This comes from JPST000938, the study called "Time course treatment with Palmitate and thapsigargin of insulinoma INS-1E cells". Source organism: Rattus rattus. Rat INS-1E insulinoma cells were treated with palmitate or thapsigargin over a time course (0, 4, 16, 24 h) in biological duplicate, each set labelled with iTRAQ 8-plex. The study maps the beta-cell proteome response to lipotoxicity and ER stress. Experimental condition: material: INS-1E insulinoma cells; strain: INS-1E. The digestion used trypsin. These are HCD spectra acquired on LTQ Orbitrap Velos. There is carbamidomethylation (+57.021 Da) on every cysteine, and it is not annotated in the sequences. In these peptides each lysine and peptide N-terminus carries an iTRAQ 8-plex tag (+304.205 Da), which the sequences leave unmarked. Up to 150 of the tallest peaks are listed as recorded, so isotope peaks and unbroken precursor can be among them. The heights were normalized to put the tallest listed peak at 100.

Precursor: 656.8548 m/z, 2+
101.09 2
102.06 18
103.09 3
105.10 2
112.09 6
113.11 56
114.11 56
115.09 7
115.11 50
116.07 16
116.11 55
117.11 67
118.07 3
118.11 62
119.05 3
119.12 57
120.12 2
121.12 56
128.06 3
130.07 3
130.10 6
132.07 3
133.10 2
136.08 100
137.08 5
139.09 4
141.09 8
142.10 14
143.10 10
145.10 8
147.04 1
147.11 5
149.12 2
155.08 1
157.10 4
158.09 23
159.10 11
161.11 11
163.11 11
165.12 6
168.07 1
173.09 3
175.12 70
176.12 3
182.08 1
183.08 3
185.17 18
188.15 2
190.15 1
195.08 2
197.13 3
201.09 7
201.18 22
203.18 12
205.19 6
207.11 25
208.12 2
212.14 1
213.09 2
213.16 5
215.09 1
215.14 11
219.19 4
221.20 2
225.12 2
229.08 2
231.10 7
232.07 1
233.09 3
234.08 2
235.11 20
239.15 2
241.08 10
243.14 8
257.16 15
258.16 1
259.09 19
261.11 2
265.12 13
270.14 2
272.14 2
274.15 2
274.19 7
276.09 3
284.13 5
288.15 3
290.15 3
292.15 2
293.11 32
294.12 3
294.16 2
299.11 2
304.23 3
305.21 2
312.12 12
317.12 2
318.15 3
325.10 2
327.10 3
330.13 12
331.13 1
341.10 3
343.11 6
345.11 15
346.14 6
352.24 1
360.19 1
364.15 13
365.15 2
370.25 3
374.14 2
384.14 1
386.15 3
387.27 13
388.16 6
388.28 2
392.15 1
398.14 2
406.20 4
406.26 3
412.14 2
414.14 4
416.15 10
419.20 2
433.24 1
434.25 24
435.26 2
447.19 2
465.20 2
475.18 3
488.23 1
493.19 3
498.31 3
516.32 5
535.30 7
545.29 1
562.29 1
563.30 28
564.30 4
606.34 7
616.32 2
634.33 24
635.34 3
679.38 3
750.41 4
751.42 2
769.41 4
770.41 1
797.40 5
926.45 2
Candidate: EEAYELVR, 0.99
Modifications: only the fixed ones | Chemical formula: C51[13C]7H93N14[15N]O19 | Calculated monoisotopic mass: 1311.6977 Da | Precursor mass error: -2.0 ppm | Explained intensity: 62% | Backbone bonds with an ion: 7 of 7 | Source protein: N(alpha)-acetyltransferase 15, NatA auxiliary subunit (Naa15, D3ZD89) | Measured neutral mass: 1311.695 Da
Marked peaks: [(102.06, "immonium E"), (112.09, "immonium R-NH3"), (113.11, "reporter"), (114.11, "reporter"), (115.11, "reporter"), (116.11, "reporter"), (117.11, "reporter"), (118.11, "reporter"), (119.12, "reporter"), (120.12, "reporter"), (121.12, "reporter"), (136.08, "immonium Y"), (137.08, "immonium Y iso1"), (158.09, "y1-NH3"), (175.12, "y1"), (176.12, "y1 iso1"), (257.16, "y2-NH3"), (258.16, "y2-NH3 iso1"), (274.19, "y2"), (305.21, "tag ion"), (346.14, "internal EAY-H2O"), (364.15, "internal EAY"), (365.15, "internal EAY iso1"), (370.25, "y3-NH3"), (387.27, "y3"), (388.28, "y3 iso1"), (406.20, "internal YEL"), (406.26, "a1"), (434.25, "b1"), (435.26, "b1 iso1"), (493.19, "internal EAYE"), (498.31, "y4-H2O"), (516.32, "y4"), (535.30, "a2"), (545.29, "b2-H2O"), (563.30, "b2"), (564.30, "b2 iso1"), (606.34, "a3"), (616.32, "b3-H2O"), (634.33, "b3"), (635.34, "b3 iso1"), (679.38, "y5"), (750.41, "y6"), (751.42, "y6 iso1"), (769.41, "a4"), (770.41, "a4 iso1"), (797.40, "b4"), (926.45, "b5")]